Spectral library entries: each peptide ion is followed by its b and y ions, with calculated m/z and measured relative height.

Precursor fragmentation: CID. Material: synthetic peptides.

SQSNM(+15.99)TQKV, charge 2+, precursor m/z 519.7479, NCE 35
921.409|95 [b8+], 823.398|999 [y7+], 793.315|327 [b7+], 736.366|165 [y6+], 665.256|42 [b6+], 622.323|59 [y5+],
564.208|157 [b5+], 476.232|98 [y8++], 475.287|280 [y4+], 461.208|905 [b8++], 374.240|43 [y3+], 368.687|28 [y6++],
303.130|72 [b3+], 246.181|296 [y2+], 238.147|13 [y4++], 216.098|318 [b2+]

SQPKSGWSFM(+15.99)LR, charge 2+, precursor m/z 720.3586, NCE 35
1352.678|1 [y11+], 1265.598|6 [b11+], 1224.619|154 [y10+], 1152.514|7 [b10+], 1127.567|20 [y9+], 1005.479|5 [b9+],
999.472|183 [y8+], 912.440|77 [y7+], 858.410|4 [b8+], 855.418|26 [y6+], 771.378|6 [b7+], 669.339|47 [y5+],
633.303|8 [b11++], 612.813|999 [y10++], 585.299|9 [b6+], 582.307|41 [y4+], 564.287|21 [y9++], 528.278|26 [b5+],
503.243|10 [b9++], 500.239|4 [y8++], 435.238|6 [y3+], 428.213|1 [y6++], 386.193|3 [b7++], 313.151|10 [b3+],
293.153|2 [b6++], 288.203|4 [y2+], 216.098|7 [b2+]

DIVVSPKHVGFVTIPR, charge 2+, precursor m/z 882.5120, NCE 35
1589.905|22 [b15+], 1535.906|7 [y14+], 1492.852|179 [b14+], 1436.837|176 [y13+], 1379.768|71 [b13+], 1337.769|542 [y12+],
1278.720|87 [b12+], 1250.737|999 [y11+], 1179.652|75 [b11+], 1153.684|85 [y10+], 1032.584|26 [b10+], 1025.589|782 [y9+],
975.562|186 [b9+], 888.530|293 [y8+], 876.494|13 [b8+], 824.998|566 [y15++], 795.456|124 [b15++], 789.462|758 [y7+],
768.456|180 [y14++], 739.435|18 [b7+], 732.440|124 [y6+], 718.922|347 [y13++], 690.388|18 [b13++], 669.388|622 [y12++],
639.864|24 [b12++], 625.872|440 [y11++], 611.340|40 [b6+], 590.330|31 [b11++], 585.372|143 [y5+], 577.346|130 [y10++],
514.287|83 [b5+], 513.298|153 [y9++], 488.285|40 [b9++], 486.303|130 [y4+], 444.769|13 [y8++], 427.255|88 [b4+],
385.256|30 [y3+], 328.187|143 [b3+], 272.172|104 [y2+]